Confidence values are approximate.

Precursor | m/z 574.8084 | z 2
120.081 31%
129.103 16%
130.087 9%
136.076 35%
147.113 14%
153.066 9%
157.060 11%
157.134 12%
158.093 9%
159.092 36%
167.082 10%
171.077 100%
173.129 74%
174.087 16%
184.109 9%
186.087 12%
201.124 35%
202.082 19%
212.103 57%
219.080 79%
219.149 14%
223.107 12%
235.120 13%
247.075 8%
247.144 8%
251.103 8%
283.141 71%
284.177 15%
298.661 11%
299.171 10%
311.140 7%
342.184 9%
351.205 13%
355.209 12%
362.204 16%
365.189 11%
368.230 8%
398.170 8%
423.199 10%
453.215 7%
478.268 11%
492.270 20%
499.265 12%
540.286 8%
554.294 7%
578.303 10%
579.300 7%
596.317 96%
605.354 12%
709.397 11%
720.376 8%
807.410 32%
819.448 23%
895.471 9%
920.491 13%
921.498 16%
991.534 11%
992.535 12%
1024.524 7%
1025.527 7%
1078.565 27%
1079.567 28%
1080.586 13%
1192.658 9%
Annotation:
147.11 → y(1)
365.19 → y(3)
478.27 → y(4)
819.45 → y(7)
201.12 → b(2)
129.10 → y(1)-H2O
130.09 → y(1)-NH3
173.13 → a(2)
Best match: SIEPMIIMSK
Confidence in the match: highly likely, 90%
Not ruled out: -
Mods: none
Theoretical neutral mass: 1147.5981 Da
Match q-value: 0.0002
Neutral mass: 1147.602 Da
Order not fixed by the main ion series: S1-I2, P4-I6, M8-S9
Likely interfering peptide: NSSYFVEWIPHNTK (3+, m/z 574.62): b(2) 202.08, y(3) 362.20, y(4) 499.27, y(5) 596.32, y(6) 709.40, y(8) 1024.52

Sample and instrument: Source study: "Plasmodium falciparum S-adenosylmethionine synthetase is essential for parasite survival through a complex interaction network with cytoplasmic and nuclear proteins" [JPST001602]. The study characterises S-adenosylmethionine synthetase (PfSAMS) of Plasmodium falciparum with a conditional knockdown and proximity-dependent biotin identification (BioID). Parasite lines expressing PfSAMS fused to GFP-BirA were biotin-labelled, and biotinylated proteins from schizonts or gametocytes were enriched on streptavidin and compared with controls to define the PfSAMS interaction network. Recorded for this sample: organism: Plasmodium falciparum; strain: NF54; extract: streptavidin pull-down of biotinylated proteins; method: nanoLC-MS/MS Orbitrap Exploris 480 DDA positive mode. The proteins had been digested by trypsin. Ion dissociation was performed by HCD.